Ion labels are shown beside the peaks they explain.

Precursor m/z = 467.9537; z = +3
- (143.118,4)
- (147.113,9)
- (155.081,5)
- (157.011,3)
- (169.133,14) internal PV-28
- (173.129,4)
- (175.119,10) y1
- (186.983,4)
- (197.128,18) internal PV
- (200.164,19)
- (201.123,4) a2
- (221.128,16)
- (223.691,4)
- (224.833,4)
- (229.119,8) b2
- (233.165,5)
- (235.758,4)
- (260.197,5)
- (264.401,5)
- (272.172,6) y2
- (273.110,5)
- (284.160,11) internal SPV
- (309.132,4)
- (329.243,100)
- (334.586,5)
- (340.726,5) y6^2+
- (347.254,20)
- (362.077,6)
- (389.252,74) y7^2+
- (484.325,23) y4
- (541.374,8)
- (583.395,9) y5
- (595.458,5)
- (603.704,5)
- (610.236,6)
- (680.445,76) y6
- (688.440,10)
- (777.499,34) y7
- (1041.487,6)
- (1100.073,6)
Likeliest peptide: VESPVLPPVLVPR - confident, 99%
Chemical formula: C66H112N16O17 | Error: +0.1 ppm | Matched intensity: 51% | Bond coverage: 7 of 12 | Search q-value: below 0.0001

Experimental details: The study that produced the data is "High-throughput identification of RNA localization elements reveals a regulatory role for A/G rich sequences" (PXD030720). Species sampled: Mus musculus. Proteolysis: trypsin. Acquisition instrument: Q Exactive HF. Multiply charged fragments may be listed at their singly charged m/z, since the data were charge-deconvoluted.